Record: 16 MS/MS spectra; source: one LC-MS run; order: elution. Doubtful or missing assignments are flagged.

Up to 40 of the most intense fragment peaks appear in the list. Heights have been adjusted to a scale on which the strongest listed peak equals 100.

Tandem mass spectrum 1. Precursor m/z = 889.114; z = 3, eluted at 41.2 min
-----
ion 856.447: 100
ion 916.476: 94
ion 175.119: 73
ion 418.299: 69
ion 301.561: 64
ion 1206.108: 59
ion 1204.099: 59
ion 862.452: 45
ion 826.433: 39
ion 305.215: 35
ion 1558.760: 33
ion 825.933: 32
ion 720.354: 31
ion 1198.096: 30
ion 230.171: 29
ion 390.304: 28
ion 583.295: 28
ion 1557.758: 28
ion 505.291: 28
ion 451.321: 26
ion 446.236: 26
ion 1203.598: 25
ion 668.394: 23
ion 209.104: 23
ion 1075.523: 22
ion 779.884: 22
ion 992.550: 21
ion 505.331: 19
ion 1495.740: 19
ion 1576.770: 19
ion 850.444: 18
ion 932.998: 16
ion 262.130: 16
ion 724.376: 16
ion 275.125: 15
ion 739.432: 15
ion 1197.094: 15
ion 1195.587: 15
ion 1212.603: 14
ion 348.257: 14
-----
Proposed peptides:
* [+304.2071]-LSYAGGRPPSYAGS[+79.9663]PVHHAAER picked at isotope +1	0.85
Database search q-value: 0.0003
Order not fixed by the main ion series: G5-R7, P8-S14, P15-V16, A19-E21
Assignments:
175.119  y1
305.215  tag ion
390.304  a1
418.299  b1
446.236  y4
505.291  b7(2+)
505.331  b2
583.295  y5
668.394  b3
720.354  y6
739.432  b4
825.933  b14-98(2+)
826.433  b14-98(2+) M+1
916.476  y8
992.550  b7-17
1557.758  y15-98
1558.760  y15-98 M+1

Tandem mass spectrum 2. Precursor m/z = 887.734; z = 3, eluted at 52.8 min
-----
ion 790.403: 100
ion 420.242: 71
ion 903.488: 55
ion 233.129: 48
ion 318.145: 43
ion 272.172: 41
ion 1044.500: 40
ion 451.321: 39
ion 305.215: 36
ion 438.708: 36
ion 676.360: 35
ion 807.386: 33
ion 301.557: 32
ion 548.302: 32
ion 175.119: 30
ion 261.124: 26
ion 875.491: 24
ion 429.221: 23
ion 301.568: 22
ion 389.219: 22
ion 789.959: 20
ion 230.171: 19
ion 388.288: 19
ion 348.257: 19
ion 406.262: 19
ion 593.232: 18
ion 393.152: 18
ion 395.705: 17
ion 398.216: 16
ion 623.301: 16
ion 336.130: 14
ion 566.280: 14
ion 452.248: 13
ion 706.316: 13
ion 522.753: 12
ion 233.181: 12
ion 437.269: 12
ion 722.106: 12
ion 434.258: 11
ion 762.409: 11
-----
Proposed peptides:
* [+304.2071]-DQQNLPYGVTPAS[+79.9663]PSGHS[+79.9663]QGR picked at isotope +1	0.50
* [+304.2071]-DQQNLPYGVT[+79.9663]PASPSGHS[+79.9663]QGR picked at isotope +1	0.30
* [+304.2071]-DQQNLPY[+79.9663]GVTPASPSGHS[+79.9663]QGR picked at isotope +1	0.10
Too few site-determining ions to place the modification firmly.
Assignments, taking the likeliest candidate:
175.119  y1
305.215  tag ion
318.145  internal PYG
420.242  b1
429.221  y4-98
548.302  b2
566.280  y5-98
623.301  y6-98
676.360  b3
762.409  a4
790.403  b4
807.386  y8-98
875.491  a5
903.488  b5

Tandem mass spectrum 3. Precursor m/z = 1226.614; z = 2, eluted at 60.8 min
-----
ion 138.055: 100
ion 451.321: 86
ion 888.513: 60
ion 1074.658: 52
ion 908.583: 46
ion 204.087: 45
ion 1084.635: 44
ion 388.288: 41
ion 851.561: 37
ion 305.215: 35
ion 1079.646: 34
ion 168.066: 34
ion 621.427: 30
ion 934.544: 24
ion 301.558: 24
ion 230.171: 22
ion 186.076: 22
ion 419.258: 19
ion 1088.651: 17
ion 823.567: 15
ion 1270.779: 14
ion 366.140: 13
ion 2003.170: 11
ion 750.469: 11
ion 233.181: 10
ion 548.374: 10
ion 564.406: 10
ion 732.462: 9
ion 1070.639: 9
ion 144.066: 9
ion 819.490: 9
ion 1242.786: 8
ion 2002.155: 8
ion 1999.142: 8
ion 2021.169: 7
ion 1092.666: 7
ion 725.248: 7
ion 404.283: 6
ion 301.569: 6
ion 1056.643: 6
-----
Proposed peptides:
* [+304.2071]-NK[+304.2071]GPS[+79.9663]PVS[+79.9663]S[+79.9663]EGIK[+304.2071]	0.70
Assignments:
305.215  tag ion
419.258  b1
451.321  y1
564.406  y2
621.427  y3
732.462  y4-18
750.469  y4
819.490  y5-98
823.567  a2
851.561  b2
908.583  b3
1074.658  b5-98
1270.779  b7-98

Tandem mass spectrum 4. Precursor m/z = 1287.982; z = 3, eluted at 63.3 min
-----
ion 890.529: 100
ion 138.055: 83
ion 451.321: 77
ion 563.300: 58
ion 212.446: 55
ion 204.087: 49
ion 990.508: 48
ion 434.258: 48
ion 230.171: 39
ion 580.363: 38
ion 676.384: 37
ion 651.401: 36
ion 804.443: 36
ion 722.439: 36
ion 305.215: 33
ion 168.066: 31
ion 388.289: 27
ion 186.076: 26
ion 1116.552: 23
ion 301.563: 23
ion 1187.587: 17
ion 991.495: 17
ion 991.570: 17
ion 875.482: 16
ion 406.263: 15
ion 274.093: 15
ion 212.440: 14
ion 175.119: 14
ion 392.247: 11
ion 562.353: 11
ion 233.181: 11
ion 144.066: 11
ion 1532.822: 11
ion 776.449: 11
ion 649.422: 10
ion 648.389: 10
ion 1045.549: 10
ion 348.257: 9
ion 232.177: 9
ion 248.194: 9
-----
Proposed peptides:
* [+304.2071]-EELQAN[+0.9840]GS[+79.9663]APAADK[+304.2071]EEPASGSAATPAAAEK[+304.2071]	0.90
Order not fixed by the main ion series: G7-E16, P17-A23, P25-A26
Assignments:
305.215  tag ion
406.263  a1
434.258  b1
451.321  y1
562.353  y2-18
563.300  b2
580.363  y2
648.389  a3
651.401  y3
676.384  b3
722.439  y4
776.449  y5-17
804.443  b4
875.482  b5
890.529  y6
990.508  b6
991.570  y7
1116.552  b8-98
1187.587  b9-98
1532.822  y14

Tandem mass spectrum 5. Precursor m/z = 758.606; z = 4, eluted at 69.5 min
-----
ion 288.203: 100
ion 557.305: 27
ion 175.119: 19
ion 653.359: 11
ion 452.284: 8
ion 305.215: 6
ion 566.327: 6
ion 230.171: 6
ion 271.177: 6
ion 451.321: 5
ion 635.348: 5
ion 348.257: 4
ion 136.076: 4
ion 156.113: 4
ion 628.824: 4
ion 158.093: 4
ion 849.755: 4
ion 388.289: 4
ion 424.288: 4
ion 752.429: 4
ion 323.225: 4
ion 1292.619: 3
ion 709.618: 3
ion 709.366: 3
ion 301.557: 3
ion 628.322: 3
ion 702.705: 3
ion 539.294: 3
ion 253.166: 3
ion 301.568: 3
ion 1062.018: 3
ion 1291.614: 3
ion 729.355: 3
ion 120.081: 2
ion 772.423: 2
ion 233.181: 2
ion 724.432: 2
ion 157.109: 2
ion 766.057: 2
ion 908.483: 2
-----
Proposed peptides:
* [+304.2071]-FNSVSSYSDS[+79.9663]RK[+304.2071]SS[+79.9663]GDGPDLR picked at isotope +2	0.15
* [+304.2071]-FNSVSSYSDS[+79.9663]RK[+304.2071]S[+79.9663]SGDGPDLR picked at isotope +2	0.10
* [+304.2071]-FNSVSSYSDSRK[+304.2071]S[+79.9663]S[+79.9663]GDGPDLR picked at isotope +2	0.10
* [+304.2071]-FNSVS[+79.9663]SYS[+79.9663]DSRK[+304.2071]SSGDGPDLR picked at isotope +2	0.05
Too few site-determining ions to place the modification firmly.
Assignments, taking the likeliest candidate:
120.081  F immonium
136.076  Y immonium
157.109  y1-18
158.093  y1-17
175.119  y1
271.177  y2-17
288.203  y2
305.215  tag ion
424.288  a1
452.284  b1
539.294  y5-18
557.305  y5
566.327  b2
635.348  b3-18
653.359  b3
724.432  a4
729.355  y7
752.429  b4
908.483  b6-18
1291.614  b9
1292.619  b9 M+1

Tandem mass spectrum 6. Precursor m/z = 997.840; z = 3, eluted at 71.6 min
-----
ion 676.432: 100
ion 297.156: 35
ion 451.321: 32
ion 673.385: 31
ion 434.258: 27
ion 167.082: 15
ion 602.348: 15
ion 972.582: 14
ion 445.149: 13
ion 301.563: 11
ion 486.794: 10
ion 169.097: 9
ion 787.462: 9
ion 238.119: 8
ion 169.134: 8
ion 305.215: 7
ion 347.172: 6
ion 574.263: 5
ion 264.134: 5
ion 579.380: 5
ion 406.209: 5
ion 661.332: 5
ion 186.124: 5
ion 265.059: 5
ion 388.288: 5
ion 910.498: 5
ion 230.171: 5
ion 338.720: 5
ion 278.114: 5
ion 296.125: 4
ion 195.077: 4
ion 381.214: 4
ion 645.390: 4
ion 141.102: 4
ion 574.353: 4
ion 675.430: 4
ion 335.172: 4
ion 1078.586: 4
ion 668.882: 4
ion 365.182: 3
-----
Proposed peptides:
* [+304.2071]-EPAAPAS[+79.9663]PAPSPVPS[+79.9663]PTPAQPQK[+304.2071] picked at isotope +1	0.40
* [+304.2071]-EPAAPAS[+79.9663]PAPSPVPSPT[+79.9663]PAQPQK[+304.2071] picked at isotope +1	0.30
* [+304.2071]-EPAAPASPAPS[+79.9663]PVPS[+79.9663]PTPAQPQK[+304.2071] picked at isotope +1	0.10
* [+304.2071]-EPAAPASPAPS[+79.9663]PVPSPT[+79.9663]PAQPQK[+304.2071] picked at isotope +1	0.05
Too few site-determining ions to place the modification firmly.
Assignments, taking the likeliest candidate:
141.102  internal PA-28
169.097  internal PA
265.059  internal S[+79.9663]P
297.156  internal PAQ
305.215  tag ion
338.720  y3(2+)
381.214  internal PSPV
434.258  b1
451.321  y1
486.794  y6(2+)
574.353  a3
579.380  y2
602.348  b3
645.390  a4
668.882  y10-98(2+)
673.385  b4
676.432  y3
787.462  y4-17
910.498  b7-98
972.582  y6
1078.586  b9-98

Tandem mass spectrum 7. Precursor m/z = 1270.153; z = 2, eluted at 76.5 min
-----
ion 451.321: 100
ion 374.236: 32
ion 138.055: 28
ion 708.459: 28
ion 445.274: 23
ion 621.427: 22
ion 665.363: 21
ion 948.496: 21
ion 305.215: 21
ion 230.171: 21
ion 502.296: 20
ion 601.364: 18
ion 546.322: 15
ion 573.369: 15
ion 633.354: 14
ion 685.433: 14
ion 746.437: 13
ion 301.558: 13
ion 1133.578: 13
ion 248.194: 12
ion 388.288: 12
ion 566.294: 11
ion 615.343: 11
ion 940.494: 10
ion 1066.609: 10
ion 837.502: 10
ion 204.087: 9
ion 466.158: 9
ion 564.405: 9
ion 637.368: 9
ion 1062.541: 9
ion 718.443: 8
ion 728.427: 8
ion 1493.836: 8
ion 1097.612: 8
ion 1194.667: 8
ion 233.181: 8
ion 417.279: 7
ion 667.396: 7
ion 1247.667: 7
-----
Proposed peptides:
* [+304.2071]-SATSLS[+79.9663]N[+0.9840]GGAIQTQESGIK[+304.2071] picked at isotope +1	0.90
Order not fixed by the main ion series: S1-I11, T13-Q14
Assignments:
305.215  tag ion
445.274  b2-18
451.321  y1
546.322  b3-18
564.405  y2
621.427  y3
633.354  b4-18
708.459  y4
746.437  b5-18
837.502  y5
948.496  b7-98
1062.541  b9-98
1066.609  y7
1133.578  b10-98
1194.667  y8

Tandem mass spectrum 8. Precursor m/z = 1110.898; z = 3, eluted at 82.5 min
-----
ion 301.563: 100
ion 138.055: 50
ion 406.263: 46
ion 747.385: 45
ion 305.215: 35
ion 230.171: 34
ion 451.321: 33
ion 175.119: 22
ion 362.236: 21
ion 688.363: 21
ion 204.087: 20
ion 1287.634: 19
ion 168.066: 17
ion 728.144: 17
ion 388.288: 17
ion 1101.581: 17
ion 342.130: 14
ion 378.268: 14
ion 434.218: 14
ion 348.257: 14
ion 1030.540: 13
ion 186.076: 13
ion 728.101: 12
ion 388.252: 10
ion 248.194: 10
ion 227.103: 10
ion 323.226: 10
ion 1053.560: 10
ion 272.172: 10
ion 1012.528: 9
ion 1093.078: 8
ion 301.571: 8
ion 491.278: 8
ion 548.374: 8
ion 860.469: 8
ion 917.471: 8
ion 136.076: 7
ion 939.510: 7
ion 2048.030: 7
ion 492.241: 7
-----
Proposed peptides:
* [+304.2071]-TPEDIST[+79.9663]PPEGTK[+304.2071]PC[+58.0055]LQTPVTSER picked at isotope +1	0.65
* [+304.2071]-TPEDIS[+79.9663]TPPEGTK[+304.2071]PC[+58.0055]LQTPVTSER picked at isotope +1	0.20
Too few site-determining ions to place the modification firmly.
Assignments, taking the likeliest candidate:
175.119  y1
305.215  tag ion
342.130  internal PED
378.268  a1
406.263  b1
492.241  y4
688.363  y6
747.385  b4
860.469  b5
917.471  y8
1101.581  y17(2+)

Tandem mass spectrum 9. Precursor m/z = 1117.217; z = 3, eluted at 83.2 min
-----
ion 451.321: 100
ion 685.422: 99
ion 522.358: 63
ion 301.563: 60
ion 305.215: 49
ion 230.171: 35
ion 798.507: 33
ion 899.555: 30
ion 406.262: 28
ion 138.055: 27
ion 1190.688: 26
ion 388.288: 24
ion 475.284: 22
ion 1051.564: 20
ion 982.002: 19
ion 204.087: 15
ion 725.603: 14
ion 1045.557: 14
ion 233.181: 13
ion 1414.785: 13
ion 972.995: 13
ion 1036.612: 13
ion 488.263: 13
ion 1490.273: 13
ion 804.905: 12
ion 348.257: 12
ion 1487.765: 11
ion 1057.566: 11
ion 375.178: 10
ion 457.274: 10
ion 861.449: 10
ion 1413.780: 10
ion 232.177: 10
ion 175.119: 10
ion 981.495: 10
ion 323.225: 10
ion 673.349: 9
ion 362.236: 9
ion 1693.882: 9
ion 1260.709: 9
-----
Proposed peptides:
* [+304.2071]-TS[+79.9663]SESIYSRPGSSIPGS[+79.9663]PGHTIYAK[+304.2071] picked at isotope +2	0.35
* [+304.2071]-TSS[+79.9663]ESIYSRPGSSIPGS[+79.9663]PGHTIYAK[+304.2071] picked at isotope +2	0.15
* [+304.2071]-TSSES[+79.9663]IYSRPGSSIPGS[+79.9663]PGHTIYAK[+304.2071] picked at isotope +2	0.10
Too few site-determining ions to place the modification firmly.
Assignments, taking the likeliest candidate:
305.215  tag ion
406.262  b1
451.321  y1
475.284  b2-98
522.358  y2
685.422  y3
798.507  y4
899.555  y5
1036.612  y6
1190.688  y8
1413.780  y11-98
1414.785  y11-98 M+1

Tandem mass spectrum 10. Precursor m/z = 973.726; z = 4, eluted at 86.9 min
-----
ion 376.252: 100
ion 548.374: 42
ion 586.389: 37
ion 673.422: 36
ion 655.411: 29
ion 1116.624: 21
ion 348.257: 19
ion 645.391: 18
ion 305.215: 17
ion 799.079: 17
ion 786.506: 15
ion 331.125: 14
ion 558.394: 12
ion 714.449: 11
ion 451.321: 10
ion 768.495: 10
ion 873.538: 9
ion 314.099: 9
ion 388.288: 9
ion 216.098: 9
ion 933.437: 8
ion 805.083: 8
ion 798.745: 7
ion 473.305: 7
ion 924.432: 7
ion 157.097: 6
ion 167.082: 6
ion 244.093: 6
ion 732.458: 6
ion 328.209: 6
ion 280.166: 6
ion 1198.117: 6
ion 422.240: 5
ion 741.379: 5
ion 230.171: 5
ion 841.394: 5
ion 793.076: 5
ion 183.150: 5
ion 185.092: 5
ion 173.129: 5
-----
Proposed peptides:
* [+304.2071]-APISLSQDPS[+79.9663]PPLNGSTTSC[+58.0055]GPDRRT[+79.9663]PSPK[+304.2071] picked at isotope +2	0.25
* [+304.2071]-APISLSQDPS[+79.9663]PPLNGS[+79.9663]TTSC[+58.0055]GPDRRTPSPK[+304.2071] picked at isotope +2	0.10
* [+304.2071]-APISLSQDPS[+79.9663]PPLNGSTTSC[+58.0055]GPDRRTPS[+79.9663]PK[+304.2071] picked at isotope +2	0.05
* [+304.2071]-APISLSQDPS[+79.9663]PPLNGSTTS[+79.9663]C[+58.0055]GPDRRTPSPK[+304.2071] picked at isotope +2	0.05
Too few site-determining ions to place the modification firmly.
Assignments, taking the likeliest candidate:
157.097  internal PS-28
167.082  internal PS-18
185.092  internal PS
216.098  internal SQ
244.093  internal QD
305.215  tag ion
331.125  internal SQD
348.257  a1
376.252  b1
422.240  internal PPLN
451.321  y1
473.305  b2
548.374  y2
558.394  a3
586.389  b3
655.411  b4-18
673.422  b4
714.449  y4-18
732.458  y4
768.495  b5-18
786.506  b5
873.538  b6
1116.624  b8

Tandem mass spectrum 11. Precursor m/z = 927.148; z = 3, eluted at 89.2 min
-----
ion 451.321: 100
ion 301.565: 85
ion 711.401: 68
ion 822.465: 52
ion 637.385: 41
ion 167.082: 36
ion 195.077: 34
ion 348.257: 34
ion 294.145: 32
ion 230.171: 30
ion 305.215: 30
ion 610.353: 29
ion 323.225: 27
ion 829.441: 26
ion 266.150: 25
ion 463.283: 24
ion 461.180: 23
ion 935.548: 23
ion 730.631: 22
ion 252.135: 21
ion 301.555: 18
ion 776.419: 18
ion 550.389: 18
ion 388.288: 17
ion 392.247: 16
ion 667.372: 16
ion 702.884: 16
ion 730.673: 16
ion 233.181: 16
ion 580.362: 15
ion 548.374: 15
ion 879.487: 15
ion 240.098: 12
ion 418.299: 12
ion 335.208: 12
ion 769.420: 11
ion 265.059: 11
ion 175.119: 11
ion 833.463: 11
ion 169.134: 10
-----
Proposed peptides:
* [+304.2071]-SAFTPATATGSS[+79.9663]PSPVLGQGEK[+304.2071] picked at isotope +1	0.25
* [+304.2071]-SAFTPAT[+79.9663]ATGSSPSPVLGQGEK[+304.2071] picked at isotope +1	0.25
* [+304.2071]-SAFTPATATGSSPS[+79.9663]PVLGQGEK[+304.2071] picked at isotope +1	0.25
* [+304.2071]-SAFTPATAT[+79.9663]GSSPSPVLGQGEK[+304.2071] picked at isotope +1	0.10
Too few site-determining ions to place the modification firmly.
Assignments, taking the likeliest candidate:
305.215  tag ion
392.247  b1
451.321  y1
463.283  b2
580.362  y2
610.353  b3
637.385  y3
711.401  b4
822.465  y5
879.487  b6
935.548  y6

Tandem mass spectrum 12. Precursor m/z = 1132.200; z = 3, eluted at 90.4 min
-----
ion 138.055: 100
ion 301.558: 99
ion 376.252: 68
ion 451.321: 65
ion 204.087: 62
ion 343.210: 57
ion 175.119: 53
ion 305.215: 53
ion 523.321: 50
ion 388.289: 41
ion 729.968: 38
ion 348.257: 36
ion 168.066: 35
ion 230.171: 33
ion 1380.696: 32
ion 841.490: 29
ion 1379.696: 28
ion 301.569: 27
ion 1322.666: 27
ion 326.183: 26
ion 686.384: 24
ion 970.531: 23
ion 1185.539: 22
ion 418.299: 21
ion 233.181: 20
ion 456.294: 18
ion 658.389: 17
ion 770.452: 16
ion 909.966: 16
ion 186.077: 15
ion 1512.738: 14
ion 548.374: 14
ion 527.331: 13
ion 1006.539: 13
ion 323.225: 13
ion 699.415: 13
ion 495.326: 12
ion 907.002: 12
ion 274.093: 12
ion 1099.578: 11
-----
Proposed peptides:
* [+304.2071]-AFYGS[+79.9663]EEDEAK[+304.2071]GPGS[+79.9663]EEAATAALPAR picked at isotope +2	0.99
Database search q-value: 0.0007
Order not fixed by the main ion series: G4-S15, T20-A21, P24-A25
Assignments:
175.119  y1
305.215  tag ion
326.183  y3-17
343.210  y3
348.257  a1
376.252  b1
456.294  y4
495.326  a2
523.321  b2
527.331  y5
658.389  a3
686.384  b3
699.415  y7
770.452  y8
841.490  y9
970.531  y10
1006.539  y18-98(2+)
1099.578  y11
1185.539  b8-98
1322.666  y14-98
1379.696  y15-98
1380.696  y15-98 M+1

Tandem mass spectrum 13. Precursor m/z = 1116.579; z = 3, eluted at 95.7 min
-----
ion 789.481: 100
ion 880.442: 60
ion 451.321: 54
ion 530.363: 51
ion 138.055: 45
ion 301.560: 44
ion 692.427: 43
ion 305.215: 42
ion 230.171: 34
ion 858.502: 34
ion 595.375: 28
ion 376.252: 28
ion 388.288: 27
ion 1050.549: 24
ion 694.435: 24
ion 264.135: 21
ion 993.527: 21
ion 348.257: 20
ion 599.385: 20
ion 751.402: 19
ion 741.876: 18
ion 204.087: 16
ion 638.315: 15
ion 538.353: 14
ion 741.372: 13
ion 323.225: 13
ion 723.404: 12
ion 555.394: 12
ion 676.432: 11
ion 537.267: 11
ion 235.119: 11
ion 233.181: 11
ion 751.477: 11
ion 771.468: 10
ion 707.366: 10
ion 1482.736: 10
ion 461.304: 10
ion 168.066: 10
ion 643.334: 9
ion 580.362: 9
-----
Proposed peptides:
* [+304.2071]-AC[+58.0055]TLELGPHQS[+79.9663]PALPK[+304.2071]S[+79.9663]PPGSK[+304.2071] picked at isotope +2	0.85
Assignments:
235.119  internal PH
305.215  tag ion
348.257  a1
376.252  b1
451.321  y1
530.363  internal PK[+304.2071]
537.267  b2
538.353  y2
595.375  y3
638.315  b3
692.427  y4
694.435  y8-98(2+)
723.404  a4
741.372  b11-98(2+)
741.876  b11-98(2+) M+1
751.402  b4
771.468  y5-18
789.481  y5
858.502  y6-98
880.442  b5
993.527  b6
1050.549  b7

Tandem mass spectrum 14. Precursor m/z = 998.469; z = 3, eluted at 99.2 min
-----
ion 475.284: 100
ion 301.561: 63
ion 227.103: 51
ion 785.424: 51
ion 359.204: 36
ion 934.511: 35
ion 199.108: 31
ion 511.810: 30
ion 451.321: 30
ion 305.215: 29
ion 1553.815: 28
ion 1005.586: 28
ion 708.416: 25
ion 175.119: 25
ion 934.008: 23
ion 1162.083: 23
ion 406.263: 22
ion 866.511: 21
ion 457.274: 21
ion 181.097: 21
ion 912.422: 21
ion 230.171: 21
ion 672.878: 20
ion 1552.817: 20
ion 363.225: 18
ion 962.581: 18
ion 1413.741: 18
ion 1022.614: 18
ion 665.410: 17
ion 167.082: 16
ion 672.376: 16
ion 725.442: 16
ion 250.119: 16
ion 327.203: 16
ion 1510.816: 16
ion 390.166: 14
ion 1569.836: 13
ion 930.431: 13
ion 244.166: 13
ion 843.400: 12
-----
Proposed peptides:
* [+304.2071]-TS[+79.9663]PC[+58.0055]QS[+79.9663]PTVPEYSAPSLPIRPSR picked at isotope +1	0.85
Assignments:
175.119  y1
181.097  internal PT-18
199.108  internal PT
227.103  internal PE
305.215  tag ion
359.204  y3
363.225  y6(2+)
390.166  internal PEY
406.263  b1
475.284  b2-98
511.810  y9(2+)
672.376  y12(2+)
672.878  y12(2+) M+1
708.416  y6-17
725.442  y6
785.424  y14(2+)
934.008  y17(2+)
934.511  y17(2+) M+1
1005.586  y9-17
1022.614  y9
1552.817  y14-17
1553.815  y14-17 M+1
1569.836  y14

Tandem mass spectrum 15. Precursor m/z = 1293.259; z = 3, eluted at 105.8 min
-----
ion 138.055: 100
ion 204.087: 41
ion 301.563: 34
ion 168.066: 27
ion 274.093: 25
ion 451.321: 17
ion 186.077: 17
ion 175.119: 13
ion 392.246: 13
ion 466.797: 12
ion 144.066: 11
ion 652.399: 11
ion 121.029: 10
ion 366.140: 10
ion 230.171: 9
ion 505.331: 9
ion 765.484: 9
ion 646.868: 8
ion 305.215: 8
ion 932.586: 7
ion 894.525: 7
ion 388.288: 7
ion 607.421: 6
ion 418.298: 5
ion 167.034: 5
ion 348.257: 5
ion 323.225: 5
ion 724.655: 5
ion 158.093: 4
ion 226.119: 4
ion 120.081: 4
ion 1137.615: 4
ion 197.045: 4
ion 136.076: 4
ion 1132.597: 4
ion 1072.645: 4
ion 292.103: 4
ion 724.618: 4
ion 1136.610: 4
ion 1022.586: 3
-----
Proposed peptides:
* [+304.2071]-SLFLEQS[+79.9663]SAGQYTNSDEEDGYAS[+79.9663]PEVK[+304.2071]R picked at isotope +2	0.30
* [+304.2071]-SLFLEQSS[+79.9663]AGQYTNSDEEDGYAS[+79.9663]PEVK[+304.2071]R picked at isotope +2	0.20
* [+304.2071]-SLFLEQSSAGQYTNS[+79.9663]DEEDGYAS[+79.9663]PEVK[+304.2071]R picked at isotope +2	0.15
* [+304.2071]-SLFLEQSSAGQY[+79.9663]TNSDEEDGYAS[+79.9663]PEVK[+304.2071]R picked at isotope +2	0.10
Too few site-determining ions to place the modification firmly.
Assignments, taking the likeliest candidate:
120.081  F immonium
136.076  Y immonium
158.093  y1-17
175.119  y1
305.215  tag ion
392.246  b1
466.797  y5(2+)
505.331  b2
607.421  y2
646.868  y9-98(2+)
652.399  b3
765.484  b4
894.525  b5
932.586  y5
1022.586  b6
1072.645  y7-98

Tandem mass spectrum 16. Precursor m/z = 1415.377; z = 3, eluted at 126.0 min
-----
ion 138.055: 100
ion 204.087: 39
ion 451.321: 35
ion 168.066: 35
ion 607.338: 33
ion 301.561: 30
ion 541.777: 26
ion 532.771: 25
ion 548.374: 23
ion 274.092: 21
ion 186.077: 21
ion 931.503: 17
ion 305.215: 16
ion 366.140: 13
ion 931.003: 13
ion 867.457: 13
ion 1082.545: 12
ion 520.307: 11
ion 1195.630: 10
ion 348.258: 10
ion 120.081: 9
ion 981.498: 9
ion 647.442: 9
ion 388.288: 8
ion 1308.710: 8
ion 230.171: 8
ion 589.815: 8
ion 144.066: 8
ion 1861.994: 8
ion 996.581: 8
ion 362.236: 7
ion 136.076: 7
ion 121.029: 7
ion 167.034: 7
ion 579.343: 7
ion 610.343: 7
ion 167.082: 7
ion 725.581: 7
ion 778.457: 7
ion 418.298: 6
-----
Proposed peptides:
* [+304.2071]-GGTSPYNTLIAESVGFNPSSPPVFNSPGS[+79.9663]YREPK[+304.2071] picked at isotope +2	0.75
* [+304.2071]-GGTSPYNTLIAESVGFNPSSPPVFNS[+79.9663]PGSYREPK[+304.2071] picked at isotope +2	0.15
Too few site-determining ions to place the modification firmly.
Assignments, taking the likeliest candidate:
120.081  F immonium
136.076  Y immonium
305.215  tag ion
362.236  b1
451.321  y1
520.307  b3
548.374  y2
579.343  a4
607.338  b4
610.343  y8-98(2+)
867.457  b6
931.003  y14-98(2+)
931.503  y14-98(2+) M+1
981.498  b7
996.581  y5
1082.545  b8
1195.630  b9
1308.710  b10

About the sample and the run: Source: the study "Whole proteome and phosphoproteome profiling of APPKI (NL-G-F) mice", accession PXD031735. Species sampled: Mus musculus. Experimental condition: material: brain. Protease: trypsin. For these measurements the instrument was Q Exactive HF and fragmentation was done by HCD.